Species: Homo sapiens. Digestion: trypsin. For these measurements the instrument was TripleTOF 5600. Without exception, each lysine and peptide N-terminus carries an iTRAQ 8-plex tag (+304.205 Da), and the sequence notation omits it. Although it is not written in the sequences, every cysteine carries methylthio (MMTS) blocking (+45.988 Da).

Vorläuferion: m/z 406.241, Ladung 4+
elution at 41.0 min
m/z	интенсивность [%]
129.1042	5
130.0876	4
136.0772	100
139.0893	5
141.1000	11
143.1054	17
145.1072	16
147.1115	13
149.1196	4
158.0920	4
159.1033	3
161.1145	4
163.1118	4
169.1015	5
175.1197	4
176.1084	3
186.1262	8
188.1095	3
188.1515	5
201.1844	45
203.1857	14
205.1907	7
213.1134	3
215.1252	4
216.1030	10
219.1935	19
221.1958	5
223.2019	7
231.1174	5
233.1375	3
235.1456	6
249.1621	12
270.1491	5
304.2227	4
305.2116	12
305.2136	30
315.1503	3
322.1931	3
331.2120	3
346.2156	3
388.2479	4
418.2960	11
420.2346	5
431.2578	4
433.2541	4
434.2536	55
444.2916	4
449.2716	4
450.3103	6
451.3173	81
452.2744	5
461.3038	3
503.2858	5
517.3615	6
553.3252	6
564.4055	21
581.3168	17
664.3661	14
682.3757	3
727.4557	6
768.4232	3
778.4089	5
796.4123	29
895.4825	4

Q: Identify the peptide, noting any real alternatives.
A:
- EFTNVYIK - 0.99

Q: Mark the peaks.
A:
Y immonium 136.0772
cleaved tag 305.2116
b1 434.2536
y1 451.3173
a2 553.3252
y2 564.4055
b2 581.3168
b3-H2O 664.3661
b3 682.3757
y3 727.4557
a4 768.4232
b4-H2O 778.4089
b4 796.4123
b5 895.4825

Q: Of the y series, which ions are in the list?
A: y1, y2 and y3.

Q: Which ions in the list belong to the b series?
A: b1, b2, b3, b4 and b5.

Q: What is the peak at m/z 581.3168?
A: At m/z 581.3168 the ion is b2, which denotes the first 2 residues (EF), charge 1+.